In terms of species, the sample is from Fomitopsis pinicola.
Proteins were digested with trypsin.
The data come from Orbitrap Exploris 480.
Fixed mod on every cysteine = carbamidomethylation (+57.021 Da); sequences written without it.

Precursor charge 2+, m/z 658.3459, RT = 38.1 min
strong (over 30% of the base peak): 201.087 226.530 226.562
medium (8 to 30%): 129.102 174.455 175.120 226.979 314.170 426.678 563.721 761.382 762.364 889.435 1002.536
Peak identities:
201.09 → b2
889.44 → y7
761.38 → y6
175.12 → y1
1002.54 → y8
314.17 → b3
Interpretation: AEILQQESIER, high
Chemical formula: C55H94N16O21
Theoretical neutral mass: 1314.6779 Da
Precursor error: -0.5 ppm
Matched intensity: 37%
Bonds covered: 5 of 10
Neutral mass: 1314.677 Da
Order taken from the database: A1-E2, Q6-E10